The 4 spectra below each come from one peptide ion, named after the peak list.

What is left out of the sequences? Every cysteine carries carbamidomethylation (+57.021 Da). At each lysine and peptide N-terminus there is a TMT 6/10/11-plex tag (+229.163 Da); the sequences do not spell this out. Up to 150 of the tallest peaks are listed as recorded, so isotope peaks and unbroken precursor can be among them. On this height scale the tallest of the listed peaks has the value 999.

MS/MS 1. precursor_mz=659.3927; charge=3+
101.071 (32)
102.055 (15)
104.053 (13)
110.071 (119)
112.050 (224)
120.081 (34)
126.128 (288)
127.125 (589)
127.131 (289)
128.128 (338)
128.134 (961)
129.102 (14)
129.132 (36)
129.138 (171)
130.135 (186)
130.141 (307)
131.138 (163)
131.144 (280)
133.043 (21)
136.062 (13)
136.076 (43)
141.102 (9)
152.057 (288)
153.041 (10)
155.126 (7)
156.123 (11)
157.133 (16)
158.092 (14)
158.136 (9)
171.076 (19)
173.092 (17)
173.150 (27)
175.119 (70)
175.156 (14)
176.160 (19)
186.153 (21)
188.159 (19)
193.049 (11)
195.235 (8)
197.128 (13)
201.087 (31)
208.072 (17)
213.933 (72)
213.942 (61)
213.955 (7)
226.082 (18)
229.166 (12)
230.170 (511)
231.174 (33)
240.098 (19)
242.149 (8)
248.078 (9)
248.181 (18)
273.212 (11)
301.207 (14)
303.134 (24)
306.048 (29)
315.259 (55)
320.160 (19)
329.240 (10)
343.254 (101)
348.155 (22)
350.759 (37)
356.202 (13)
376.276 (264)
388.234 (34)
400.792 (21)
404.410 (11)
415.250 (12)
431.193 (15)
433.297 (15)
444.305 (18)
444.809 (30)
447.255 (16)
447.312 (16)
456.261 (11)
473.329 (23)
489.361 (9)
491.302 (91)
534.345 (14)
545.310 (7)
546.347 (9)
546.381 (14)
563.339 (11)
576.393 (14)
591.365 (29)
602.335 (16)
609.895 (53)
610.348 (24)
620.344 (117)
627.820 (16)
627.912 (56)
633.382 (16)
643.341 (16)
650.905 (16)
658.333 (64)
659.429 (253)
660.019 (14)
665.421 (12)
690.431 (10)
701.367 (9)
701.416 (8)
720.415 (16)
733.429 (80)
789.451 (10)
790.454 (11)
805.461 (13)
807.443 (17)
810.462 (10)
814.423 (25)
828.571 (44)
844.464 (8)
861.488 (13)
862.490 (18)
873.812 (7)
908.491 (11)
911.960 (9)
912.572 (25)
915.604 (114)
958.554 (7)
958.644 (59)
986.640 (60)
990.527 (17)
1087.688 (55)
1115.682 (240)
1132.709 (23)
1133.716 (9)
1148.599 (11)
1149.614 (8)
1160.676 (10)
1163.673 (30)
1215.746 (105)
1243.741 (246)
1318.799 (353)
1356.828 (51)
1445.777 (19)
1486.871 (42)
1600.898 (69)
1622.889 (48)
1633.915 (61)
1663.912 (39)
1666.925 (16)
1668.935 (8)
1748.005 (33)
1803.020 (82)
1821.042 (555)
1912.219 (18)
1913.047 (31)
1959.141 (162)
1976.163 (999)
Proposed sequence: IKQSAEQLEDK, confident, 99%
Fragment annotation: 101.071 immonium Q; 102.055 immonium E; 126.128 reporter ion; 127.125 reporter ion; 127.131 reporter ion; 128.128 reporter ion; 128.134 reporter ion; 129.132 reporter ion; 129.138 reporter ion; 130.135 reporter ion; 130.141 reporter ion; 131.138 reporter ion; 131.144 reporter ion; 230.170 cleaved tag; 231.174 cleaved tag M+1; 315.259 a1; 343.254 b1; 350.759 b2 2+; 376.276 y1; 491.302 y2; 545.310 y10 3+; 602.335 y3-H2O; 620.344 y3; 733.429 y4; 828.571 b3; 844.464 y5-NH3; 861.488 y5; 915.604 b4; 958.644 a5; 986.640 b5; 990.527 y6; 1087.688 a6; 1115.682 b6; 1148.599 y8; 1215.746 a7; 1243.741 b7; 1356.828 b8; 1600.898 b10; 1633.915 y10; 1976.163 precursor

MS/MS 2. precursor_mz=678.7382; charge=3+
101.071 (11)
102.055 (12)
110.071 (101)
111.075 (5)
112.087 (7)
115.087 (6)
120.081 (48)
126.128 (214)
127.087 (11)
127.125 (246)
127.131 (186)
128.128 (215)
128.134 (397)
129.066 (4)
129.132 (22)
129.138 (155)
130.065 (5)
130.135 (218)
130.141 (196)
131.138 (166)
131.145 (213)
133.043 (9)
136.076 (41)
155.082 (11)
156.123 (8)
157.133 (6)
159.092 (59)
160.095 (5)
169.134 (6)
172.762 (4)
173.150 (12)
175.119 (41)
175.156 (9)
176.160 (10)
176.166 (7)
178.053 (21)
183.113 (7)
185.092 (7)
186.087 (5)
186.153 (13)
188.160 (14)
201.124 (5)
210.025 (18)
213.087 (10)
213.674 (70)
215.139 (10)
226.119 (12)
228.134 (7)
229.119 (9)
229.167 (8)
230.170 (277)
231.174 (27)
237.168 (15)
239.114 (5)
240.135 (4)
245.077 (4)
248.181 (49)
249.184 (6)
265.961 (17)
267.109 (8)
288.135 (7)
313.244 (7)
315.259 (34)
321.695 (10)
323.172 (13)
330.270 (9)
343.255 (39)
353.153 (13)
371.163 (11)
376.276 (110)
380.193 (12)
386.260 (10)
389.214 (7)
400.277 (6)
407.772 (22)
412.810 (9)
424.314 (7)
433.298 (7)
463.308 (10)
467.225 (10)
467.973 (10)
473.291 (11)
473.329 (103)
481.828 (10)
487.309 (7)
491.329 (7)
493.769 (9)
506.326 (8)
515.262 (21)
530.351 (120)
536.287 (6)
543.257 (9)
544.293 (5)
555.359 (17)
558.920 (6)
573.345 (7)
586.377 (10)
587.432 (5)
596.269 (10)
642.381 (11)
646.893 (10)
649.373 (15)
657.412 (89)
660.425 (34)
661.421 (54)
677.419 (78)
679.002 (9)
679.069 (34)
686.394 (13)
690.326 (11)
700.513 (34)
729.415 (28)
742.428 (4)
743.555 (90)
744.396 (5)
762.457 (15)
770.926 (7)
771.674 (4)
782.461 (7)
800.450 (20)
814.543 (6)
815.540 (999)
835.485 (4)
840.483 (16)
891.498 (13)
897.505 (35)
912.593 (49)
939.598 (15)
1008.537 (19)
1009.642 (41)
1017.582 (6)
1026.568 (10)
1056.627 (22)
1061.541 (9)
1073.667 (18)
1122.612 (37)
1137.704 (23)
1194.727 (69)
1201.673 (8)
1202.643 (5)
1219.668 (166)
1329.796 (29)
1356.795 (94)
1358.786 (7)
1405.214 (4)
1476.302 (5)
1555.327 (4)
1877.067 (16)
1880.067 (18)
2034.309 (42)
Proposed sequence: LKDPPQGYFGPK, confident, 99%
Fragment annotation: 101.071 immonium Q; 120.081 immonium F; 126.128 reporter ion; 127.087 internal-GP-CO; 127.125 reporter ion; 127.131 reporter ion; 128.128 reporter ion; 128.134 reporter ion; 129.132 reporter ion; 129.138 reporter ion; 130.135 reporter ion; 130.141 reporter ion; 131.138 reporter ion; 131.145 reporter ion; 136.076 immonium Y; 155.082 internal-GP; 185.092 internal-DP-CO; 186.087 internal-QG; 213.087 internal-DP; 226.119 internal-PQ; 230.170 cleaved tag; 231.174 cleaved tag M+1; 237.168 y2 2+; 315.259 a1; 323.172 internal-PPQ; 343.255 b1; 376.276 y1; 380.193 internal-PPQG; 473.291 internal-KD; 473.329 y2; 530.351 y3; 543.257 internal-PPQGY; 690.326 internal-PPQGYF; 700.513 b2; 815.540 b3; 840.483 y5; 897.505 y6; 912.593 b4; 1008.537 y7-NH3; 1009.642 b5; 1122.612 y8; 1137.704 b6; 1194.727 b7; 1202.643 y9-NH3; 1219.668 y9

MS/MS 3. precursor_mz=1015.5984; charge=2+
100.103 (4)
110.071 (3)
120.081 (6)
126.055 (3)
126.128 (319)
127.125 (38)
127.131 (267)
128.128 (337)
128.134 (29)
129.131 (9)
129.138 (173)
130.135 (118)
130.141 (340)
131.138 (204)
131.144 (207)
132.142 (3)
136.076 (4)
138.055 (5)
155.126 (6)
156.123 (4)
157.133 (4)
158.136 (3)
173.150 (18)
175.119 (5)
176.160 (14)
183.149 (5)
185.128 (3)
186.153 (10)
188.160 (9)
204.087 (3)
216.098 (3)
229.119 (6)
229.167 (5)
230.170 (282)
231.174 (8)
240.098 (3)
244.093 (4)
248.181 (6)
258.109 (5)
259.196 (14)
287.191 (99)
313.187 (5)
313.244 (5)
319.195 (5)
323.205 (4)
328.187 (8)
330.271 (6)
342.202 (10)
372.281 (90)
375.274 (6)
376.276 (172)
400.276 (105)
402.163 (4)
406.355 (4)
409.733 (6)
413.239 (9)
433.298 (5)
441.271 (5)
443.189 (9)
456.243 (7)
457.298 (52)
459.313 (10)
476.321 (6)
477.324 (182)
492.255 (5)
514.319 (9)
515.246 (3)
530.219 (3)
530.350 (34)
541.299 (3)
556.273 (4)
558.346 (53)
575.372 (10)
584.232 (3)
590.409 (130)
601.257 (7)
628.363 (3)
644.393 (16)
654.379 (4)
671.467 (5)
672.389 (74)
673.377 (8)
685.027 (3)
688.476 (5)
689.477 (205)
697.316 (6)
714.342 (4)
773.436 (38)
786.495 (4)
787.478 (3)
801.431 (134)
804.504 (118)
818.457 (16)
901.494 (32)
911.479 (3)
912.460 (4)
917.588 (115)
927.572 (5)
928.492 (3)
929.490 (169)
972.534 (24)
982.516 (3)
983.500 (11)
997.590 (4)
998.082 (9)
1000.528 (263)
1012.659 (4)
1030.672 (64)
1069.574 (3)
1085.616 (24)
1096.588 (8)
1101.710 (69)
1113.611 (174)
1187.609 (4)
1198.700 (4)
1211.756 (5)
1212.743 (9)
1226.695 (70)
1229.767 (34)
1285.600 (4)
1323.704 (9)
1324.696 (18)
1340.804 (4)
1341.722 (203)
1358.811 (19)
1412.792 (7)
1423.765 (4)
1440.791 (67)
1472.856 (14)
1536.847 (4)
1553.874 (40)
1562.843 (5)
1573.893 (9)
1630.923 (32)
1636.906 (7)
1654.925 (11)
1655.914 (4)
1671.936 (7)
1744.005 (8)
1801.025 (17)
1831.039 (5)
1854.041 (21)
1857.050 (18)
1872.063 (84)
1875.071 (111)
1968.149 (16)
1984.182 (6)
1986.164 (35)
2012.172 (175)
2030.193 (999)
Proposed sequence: GIGTNEQAIIDVLTK, confident, 99%
Fragment annotation: 126.128 reporter ion; 127.125 reporter ion; 127.131 reporter ion; 128.128 reporter ion; 128.134 reporter ion; 129.131 reporter ion; 129.138 reporter ion; 130.135 reporter ion; 130.141 reporter ion; 131.138 reporter ion; 131.144 reporter ion; 132.142 reporter ion M+1; 157.133 internal-AI-CO; 185.128 internal-AI; 216.098 internal-TN; 229.119 internal-ID; 230.170 cleaved tag; 231.174 cleaved tag M+1; 240.098 internal-EQ-H2O; 244.093 internal-NE; 258.109 internal-EQ; 259.196 a1; 287.191 b1; 313.187 internal-QAI; 328.187 internal-IDV; 342.202 internal-IID; 372.281 a2; 376.276 y1; 400.276 b2; 402.163 internal-GTNE; 413.239 internal-AIID; 441.271 internal-IIDV; 443.189 internal-NEQA; 457.298 b3; 459.313 y2-H2O; 477.324 y2; 530.350 a4; 558.346 b4; 590.409 y3; 644.393 a5; 654.379 b5-H2O; 671.467 y4-H2O; 672.389 b5; 689.477 y4; 773.436 a6; 786.495 y5-H2O; 787.478 y5-NH3; 801.431 b6; 804.504 y5; 901.494 a7; 911.479 b7-H2O; 912.460 b7-NH3; 917.588 y6; 929.490 b7; 972.534 a8; 982.516 b8-H2O; 983.500 b8-NH3; 1000.528 b8; 1012.659 y7-H2O; 1030.672 y7; 1085.616 a9; 1096.588 b9-NH3; 1101.710 y8; 1113.611 b9; 1198.700 a10; 1211.756 y9-H2O; 1212.743 y9-NH3; 1226.695 b10; 1229.767 y9; 1323.704 b11-H2O; 1324.696 b11-NH3; 1340.804 y10-H2O; 1341.722 b11; 1358.811 y10; 1412.792 a12; 1423.765 b12-NH3; 1440.791 b12; 1472.856 y11; 1536.847 b13-NH3; 1553.874 b13; 1573.893 y12; 1630.923 y13; 1636.906 b14-H2O; 1654.925 b14; 1744.005 y14; 2030.193 precursor

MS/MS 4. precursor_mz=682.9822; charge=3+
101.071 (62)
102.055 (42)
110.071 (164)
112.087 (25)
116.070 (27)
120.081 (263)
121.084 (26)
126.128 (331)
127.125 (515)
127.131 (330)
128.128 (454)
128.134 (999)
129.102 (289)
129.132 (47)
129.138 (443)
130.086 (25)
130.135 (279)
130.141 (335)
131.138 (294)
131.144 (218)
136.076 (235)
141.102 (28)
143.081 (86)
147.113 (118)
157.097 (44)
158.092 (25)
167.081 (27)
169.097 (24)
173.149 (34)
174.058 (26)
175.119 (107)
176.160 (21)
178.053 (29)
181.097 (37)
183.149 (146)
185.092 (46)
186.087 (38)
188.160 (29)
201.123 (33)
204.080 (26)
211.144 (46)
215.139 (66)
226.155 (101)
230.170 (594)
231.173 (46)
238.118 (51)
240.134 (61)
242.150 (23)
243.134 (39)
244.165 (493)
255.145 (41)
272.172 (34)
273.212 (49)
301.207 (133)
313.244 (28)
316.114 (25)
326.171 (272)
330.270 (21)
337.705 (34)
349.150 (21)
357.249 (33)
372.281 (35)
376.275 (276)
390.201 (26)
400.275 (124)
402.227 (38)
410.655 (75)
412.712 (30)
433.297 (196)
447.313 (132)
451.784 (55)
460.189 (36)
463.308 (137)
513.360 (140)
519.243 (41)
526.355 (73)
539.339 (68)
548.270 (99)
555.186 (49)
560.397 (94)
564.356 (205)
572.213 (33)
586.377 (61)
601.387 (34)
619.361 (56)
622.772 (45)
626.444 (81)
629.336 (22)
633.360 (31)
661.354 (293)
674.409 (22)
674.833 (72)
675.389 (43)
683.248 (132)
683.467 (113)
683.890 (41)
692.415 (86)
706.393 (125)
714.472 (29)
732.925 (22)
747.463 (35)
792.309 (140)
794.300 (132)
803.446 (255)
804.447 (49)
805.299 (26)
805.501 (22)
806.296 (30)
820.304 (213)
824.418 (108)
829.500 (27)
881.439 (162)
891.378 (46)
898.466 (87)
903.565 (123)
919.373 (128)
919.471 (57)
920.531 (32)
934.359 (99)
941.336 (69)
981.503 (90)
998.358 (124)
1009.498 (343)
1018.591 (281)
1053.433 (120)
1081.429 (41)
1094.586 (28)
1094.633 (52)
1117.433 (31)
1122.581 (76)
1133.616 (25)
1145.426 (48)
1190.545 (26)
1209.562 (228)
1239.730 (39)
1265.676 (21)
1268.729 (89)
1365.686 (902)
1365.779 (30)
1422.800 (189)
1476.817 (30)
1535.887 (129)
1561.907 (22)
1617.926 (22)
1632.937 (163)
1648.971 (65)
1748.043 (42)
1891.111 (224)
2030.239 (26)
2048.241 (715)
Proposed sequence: CECDM[+15.9949]GFVPSADGK, fairly confident, 90%
Fragment annotation: 102.055 immonium E; 120.081 immonium F; 121.084 immonium F M+1; 126.128 reporter ion; 127.125 reporter ion; 127.131 reporter ion; 128.128 reporter ion; 128.134 reporter ion; 129.132 reporter ion; 129.138 reporter ion; 130.135 reporter ion; 130.141 reporter ion; 131.138 reporter ion; 131.144 reporter ion; 230.170 cleaved tag; 231.173 cleaved tag M+1; 376.275 y1; 390.201 b1; 402.227 y6 2+; 433.297 y2; 519.243 b2; 619.361 y4; 706.393 y5; 794.300 b4; 803.446 y6; 804.447 y6 M+1; 934.359 b6-CH4SO; 941.336 b5; 998.358 b6; 1081.429 b7-CH4SO; 1117.433 a7; 1145.426 b7

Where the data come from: Sample origin: Homo sapiens. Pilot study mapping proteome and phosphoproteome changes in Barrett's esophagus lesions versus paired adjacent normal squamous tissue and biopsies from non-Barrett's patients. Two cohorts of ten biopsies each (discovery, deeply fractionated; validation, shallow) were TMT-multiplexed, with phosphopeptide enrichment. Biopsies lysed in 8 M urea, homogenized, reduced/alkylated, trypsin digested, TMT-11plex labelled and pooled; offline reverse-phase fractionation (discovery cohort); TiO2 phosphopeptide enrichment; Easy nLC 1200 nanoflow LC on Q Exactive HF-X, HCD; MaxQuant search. Proteins were subjected to digestion with trypsin. Acquisition instrument: Q Exactive HF-X. Peaks come from MaxQuant's processed lists, in which most multiply charged fragments are given as 1+.